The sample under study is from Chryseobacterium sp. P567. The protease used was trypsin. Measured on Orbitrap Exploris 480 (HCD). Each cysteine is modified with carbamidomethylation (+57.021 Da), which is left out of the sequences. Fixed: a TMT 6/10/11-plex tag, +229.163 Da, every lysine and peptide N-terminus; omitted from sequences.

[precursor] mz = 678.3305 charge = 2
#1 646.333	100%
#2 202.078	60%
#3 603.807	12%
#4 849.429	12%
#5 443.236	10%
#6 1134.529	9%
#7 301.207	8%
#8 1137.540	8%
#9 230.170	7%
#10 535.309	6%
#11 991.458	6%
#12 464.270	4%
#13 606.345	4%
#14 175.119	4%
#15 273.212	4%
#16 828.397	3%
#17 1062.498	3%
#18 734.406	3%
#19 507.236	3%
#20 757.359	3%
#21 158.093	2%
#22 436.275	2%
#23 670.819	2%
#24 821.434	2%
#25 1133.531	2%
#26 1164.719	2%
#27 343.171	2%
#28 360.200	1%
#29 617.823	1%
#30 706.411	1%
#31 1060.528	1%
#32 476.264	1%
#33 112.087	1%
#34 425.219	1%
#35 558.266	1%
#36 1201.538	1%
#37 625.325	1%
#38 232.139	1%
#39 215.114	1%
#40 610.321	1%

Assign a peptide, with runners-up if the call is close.
AYAAQDM(ox)QGR, high

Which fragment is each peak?
112.087: imm R-NH3
158.093: y1-NH3
175.119: y1
215.114: y2-NH3
230.170: cleaved tag
232.139: y2
273.212: a1
301.207: b1
343.171: y3-NH3
360.200: y3
436.275: a2
443.236: y4-CH4SO
464.270: b2
507.236: y4
535.309: b3
558.266: y5-CH4SO
606.345: b4
646.333: prec-CH4SO²⁺
706.411: a5
734.406: b5
757.359: y7-CH4SO
821.434: a6
828.397: y8-CH4SO
849.429: b6
991.458: y9-CH4SO
1060.528: b8-CH4SO